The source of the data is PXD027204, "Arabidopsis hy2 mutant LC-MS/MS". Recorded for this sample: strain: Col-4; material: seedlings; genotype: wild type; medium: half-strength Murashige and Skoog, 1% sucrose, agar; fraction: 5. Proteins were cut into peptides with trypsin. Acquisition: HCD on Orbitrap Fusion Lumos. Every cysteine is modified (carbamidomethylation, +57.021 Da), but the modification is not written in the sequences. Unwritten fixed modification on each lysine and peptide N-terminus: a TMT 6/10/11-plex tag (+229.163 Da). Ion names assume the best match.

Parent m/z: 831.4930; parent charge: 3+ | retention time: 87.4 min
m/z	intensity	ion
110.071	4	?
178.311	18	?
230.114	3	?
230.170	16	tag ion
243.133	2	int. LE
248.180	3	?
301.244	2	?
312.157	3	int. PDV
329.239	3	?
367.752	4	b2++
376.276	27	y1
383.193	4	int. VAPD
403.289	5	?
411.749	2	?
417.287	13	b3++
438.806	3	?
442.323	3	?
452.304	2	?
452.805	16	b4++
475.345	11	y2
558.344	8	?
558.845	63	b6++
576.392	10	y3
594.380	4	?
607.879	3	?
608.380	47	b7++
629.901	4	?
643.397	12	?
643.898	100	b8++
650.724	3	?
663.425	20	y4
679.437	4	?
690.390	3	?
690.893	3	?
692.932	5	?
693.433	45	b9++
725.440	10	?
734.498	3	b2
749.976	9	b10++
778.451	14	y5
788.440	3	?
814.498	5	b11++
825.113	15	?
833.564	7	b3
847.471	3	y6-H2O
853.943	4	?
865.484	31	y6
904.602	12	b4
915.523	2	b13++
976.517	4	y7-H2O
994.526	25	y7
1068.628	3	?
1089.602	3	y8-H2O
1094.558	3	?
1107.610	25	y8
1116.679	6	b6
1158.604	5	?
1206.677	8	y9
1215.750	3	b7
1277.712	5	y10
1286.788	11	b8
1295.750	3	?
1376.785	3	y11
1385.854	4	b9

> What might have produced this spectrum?
KFVAPDVAVLESDSTVK
Reliability: 0.99

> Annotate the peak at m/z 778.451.
m/z 778.451 corresponds to y5, i.e. the last 5 residues (DSTVK), charge 1+.

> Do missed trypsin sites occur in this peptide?
Missed cleavage count: 1; located after K1.

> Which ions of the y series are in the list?
y1, y2, y3, y4, y5, y6, y7, y8, y9, y10 and y11.